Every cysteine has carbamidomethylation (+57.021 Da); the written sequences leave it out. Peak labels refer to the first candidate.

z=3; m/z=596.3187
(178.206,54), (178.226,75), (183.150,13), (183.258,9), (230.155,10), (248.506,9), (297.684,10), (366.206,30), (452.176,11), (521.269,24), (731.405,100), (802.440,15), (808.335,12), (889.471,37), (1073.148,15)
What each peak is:
521.269 y5
731.405 y7 +PI
366.206 y7++
802.440 y8 +A
889.471 y9 +S
Peptide matches:
- ASAK[GG]AQNLSAPITSASR [fairly high]
PTMs: a diglycine remnant of ubiquitin on K4
Molecular formula: C73H127N25O27
Protein: Alpha-tubulin N-acetyltransferase 1 (ATAT1, Q5SQI0)
Precursor neutral mass: 1785.934 Da

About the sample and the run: The material is from Homo sapiens. Sample conditions: strain: HEK293T; material: cells; genotype: mysterin RING finger and RZ finger mutant (H4014N/H4509A) overexpression; extract: K-ε-GG ubiquitin remnant peptide enrichment. Digestion enzyme: trypsin. The mass spectrometer used was Orbitrap Fusion Lumos, with HCD as the fragmentation method.